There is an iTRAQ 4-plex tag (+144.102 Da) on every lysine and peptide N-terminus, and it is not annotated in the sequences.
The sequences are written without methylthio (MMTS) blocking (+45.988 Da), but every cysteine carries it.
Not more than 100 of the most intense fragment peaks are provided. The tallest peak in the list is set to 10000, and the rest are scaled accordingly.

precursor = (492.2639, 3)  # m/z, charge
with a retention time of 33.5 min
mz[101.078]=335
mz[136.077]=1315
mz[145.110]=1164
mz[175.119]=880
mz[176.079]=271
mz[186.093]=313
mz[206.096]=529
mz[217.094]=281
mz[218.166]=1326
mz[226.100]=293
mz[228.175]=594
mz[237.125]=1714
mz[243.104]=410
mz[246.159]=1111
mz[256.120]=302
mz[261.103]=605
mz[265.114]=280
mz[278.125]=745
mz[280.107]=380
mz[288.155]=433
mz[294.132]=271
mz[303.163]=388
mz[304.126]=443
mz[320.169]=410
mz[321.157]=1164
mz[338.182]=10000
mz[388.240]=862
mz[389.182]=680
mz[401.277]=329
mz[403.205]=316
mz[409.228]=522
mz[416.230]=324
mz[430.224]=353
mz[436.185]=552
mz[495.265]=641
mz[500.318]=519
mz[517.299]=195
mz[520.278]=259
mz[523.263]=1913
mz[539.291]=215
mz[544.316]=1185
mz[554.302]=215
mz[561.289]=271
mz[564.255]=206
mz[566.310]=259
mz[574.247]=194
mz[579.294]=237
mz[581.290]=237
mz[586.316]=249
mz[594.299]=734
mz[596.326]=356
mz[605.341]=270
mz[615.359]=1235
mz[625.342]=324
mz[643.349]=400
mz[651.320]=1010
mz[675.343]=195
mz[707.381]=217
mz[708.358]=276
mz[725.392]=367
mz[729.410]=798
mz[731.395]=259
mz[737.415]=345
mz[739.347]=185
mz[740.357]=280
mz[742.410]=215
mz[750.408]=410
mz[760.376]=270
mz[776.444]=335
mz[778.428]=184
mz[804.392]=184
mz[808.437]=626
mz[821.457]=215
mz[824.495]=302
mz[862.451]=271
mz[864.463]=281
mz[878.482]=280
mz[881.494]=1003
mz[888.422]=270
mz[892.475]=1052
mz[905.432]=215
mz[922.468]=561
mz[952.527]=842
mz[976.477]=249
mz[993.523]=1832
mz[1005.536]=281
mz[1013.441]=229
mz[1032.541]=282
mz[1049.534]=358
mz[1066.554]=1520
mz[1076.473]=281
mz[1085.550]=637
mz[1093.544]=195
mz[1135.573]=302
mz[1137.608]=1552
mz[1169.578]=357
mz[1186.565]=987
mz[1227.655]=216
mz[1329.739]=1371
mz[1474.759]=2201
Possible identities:
1) TYNAGVKDYR [confident, 99%]
Formula: C60[13C]6H103N17[15N]2O19
Theoretical neutral mass: 1473.7820 Da
Precursor error: -8.2 ppm
Matched intensity: 40%
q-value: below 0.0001
Precursor neutral mass: 1473.770 Da
Order not shown by the fragments: Y2-N3, V6-D8
Identified fragments:
- y1 +R, 175.119
- y2 +Y, 338.182
- y6, 881.494
- y7 +A, 952.527
- b1 +T, 246.159
- b3 +YN, 523.263
- b4 +A, 594.299
- b5 +G, 651.320
- b8 +VKD, 1137.608
- y2-H2O, 320.169
- y2-NH3, 321.157
- y3-NH3, 436.185
- y6-NH3, 864.463
- a3, 495.265
- int(GVKD), 544.316
- immonium Y, 136.077
- intact tag, 145.110

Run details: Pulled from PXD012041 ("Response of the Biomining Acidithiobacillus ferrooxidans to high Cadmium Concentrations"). Source organism: Acidithiobacillus ferrooxidans ATCC 53993. Conditions of this sample: strain: ATCC 53993; material: cells; itraq mix: control (114), adapted to 100 mM CdSO4 (115), 60 min shock in 75 mM CdSO4 (116). The peptides result from digestion with trypsin. For these measurements the instrument was TripleTOF 5600.